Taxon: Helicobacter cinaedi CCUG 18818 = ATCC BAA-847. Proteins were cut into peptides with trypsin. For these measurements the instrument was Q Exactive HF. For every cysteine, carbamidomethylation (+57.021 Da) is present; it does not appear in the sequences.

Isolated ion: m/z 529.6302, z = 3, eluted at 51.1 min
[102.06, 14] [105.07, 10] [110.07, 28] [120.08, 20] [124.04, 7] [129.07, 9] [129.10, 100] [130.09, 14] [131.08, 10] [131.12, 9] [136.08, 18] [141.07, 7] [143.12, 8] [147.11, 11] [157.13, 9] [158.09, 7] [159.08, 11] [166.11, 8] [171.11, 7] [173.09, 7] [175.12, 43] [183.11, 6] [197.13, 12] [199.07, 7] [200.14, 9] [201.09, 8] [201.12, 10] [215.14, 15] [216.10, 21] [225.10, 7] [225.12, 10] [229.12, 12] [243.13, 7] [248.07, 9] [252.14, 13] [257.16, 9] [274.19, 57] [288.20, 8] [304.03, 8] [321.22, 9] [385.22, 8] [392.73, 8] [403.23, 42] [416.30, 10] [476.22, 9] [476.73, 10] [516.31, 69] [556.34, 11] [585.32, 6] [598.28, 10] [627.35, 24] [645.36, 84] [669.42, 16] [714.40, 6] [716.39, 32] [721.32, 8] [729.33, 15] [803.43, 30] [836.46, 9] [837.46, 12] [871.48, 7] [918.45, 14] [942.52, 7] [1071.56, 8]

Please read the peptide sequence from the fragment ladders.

For precursor m/z 529.6302 and charge 3+: neutral mass 1585.869 Da.

y ions in order from the C-terminus, measured from water plus a proton (19.018):
y1 175.12: +156.10 = R
y2 274.19: +99.07 = V
y3 403.23: +129.04 = E
y4 516.31: +113.08 = L/I
y5 645.36: +129.05 = E
y6 716.39: +71.03 = A
y7 803.43: +87.04 = S
y8 918.45: +115.02 = D
Spacing between the final y ion and MH+: 668.43 = a gap (residues unknown)

b series read N-terminus first; origin at a proton (1.007):
b2 200.14: +199.13 = a gap consistent with A + K
b? 556.34: +356.20 = a gap (residues unknown)
b? 669.42: +113.08 = L/I
b? 871.48: +202.06 = a gap consistent with A + M, or D + S
b? 942.52: +71.04 = A
b? 1071.56: +129.04 = E

So far the sequence reads {199.13}{356.20}LDSAELEVR, with masses in place of the unread parts. Each L may be isoleucine.

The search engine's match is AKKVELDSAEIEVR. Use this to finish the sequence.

- AK: calculated 199.132, observed 199.13
- KVE: calculated 356.206, observed 356.20
Peptide mass: 1585.868 Da (calculated).

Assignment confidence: strong, 95%
Annotation:
102.06 immonium E
131.08 int. SA-CO
141.07 int. SA-H2O
158.09 y1-NH3
159.08 int. SA
173.09 int. AE-CO
175.12 y1
183.11 b2-NH3
200.14 b2
201.09 int. AE
201.12 int. VE-CO
215.14 int. EL-CO
225.12 int. EL-H2O
229.12 int. VE
243.13 int. EL
257.16 y2-NH3
274.19 y2
385.22 y3-H2O
392.73 b7++
403.23 y3
516.31 y4
556.34 b5
627.35 y5-H2O
645.36 y5
669.42 b6
716.39 y6
803.43 y7
871.48 b8
918.45 y8
942.52 b9
1071.56 b10